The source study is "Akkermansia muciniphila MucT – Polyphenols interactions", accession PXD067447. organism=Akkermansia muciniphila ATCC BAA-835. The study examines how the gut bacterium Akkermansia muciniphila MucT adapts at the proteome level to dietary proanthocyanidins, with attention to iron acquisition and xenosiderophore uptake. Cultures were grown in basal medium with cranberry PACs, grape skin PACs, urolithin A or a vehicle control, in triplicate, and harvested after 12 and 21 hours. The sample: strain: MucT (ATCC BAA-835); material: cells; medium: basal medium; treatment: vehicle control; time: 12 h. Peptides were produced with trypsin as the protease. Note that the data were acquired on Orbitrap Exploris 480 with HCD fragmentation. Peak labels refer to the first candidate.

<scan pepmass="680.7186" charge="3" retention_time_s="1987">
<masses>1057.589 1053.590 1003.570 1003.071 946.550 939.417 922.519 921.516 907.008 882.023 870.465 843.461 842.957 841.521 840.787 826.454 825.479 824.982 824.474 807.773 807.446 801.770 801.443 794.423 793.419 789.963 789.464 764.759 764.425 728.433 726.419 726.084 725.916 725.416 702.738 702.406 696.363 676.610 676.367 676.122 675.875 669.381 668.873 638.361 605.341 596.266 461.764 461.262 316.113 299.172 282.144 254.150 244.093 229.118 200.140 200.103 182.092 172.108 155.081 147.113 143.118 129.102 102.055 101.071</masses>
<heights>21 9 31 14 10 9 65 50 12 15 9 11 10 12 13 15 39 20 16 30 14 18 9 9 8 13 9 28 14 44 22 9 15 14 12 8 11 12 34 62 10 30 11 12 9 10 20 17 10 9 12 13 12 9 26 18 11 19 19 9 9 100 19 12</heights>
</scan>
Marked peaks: [(147.11, "y1 +K"), (728.43, "y6"), (841.52, "y7 +L"), (1057.59, "y9 +SE"), (842.96, "y15^2"), (907.01, "y16^2 +K"), (870.47, "b8"), (129.10, "y1-H2O"), (200.14, "a2"), (101.07, "immonium Q"), (102.06, "immonium E"), (843.46, "y15^2 13C")]
Peptide matches:
  NLKEALNSLSELPKEVQK	fairly high, 90%
Precursor error: +3.8 ppm | Explained intensity: 24% | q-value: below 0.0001 | Protein match: Uncharacterized protein (Amuc_0793, B2UQ92) | Position in protein: 248-265 | Observed mass: 2039.134 Da | Residues whose order the peaks leave open: N1-L2, E4-S8, S10-E11, P13-Q17